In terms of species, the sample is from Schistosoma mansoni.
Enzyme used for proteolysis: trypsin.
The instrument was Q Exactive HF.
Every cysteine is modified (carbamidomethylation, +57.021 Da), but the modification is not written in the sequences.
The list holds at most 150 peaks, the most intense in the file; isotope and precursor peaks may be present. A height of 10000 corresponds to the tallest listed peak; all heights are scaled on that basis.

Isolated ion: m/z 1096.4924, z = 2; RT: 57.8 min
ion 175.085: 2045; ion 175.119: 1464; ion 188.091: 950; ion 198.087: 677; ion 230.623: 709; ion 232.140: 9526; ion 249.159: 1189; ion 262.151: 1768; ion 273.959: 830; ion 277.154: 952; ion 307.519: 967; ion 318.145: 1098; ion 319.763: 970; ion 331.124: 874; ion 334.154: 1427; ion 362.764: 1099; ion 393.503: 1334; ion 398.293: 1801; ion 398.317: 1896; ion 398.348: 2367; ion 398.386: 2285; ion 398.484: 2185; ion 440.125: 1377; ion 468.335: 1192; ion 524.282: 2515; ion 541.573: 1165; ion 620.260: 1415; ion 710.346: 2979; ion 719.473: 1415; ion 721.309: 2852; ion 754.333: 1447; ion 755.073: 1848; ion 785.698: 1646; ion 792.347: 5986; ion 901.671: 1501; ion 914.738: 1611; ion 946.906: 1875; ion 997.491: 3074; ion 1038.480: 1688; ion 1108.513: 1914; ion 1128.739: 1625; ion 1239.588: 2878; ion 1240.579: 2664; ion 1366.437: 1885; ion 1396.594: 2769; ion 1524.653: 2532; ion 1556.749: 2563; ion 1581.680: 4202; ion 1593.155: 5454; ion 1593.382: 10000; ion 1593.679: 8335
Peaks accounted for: y1 (175.12), y2 (262.15), b2 (334.15), y4 (524.28), y6 (710.35), y9 (997.49), y11 (1239.59)
Putative peptide: FWTSNSTENQSSLADYVSR (confidence 90%)
Modified residues: none | Error: -5.3 ppm | Share of listed intensity explained: 13% | Bond coverage: 7 of 18 | Measured neutral mass: 2190.970 Da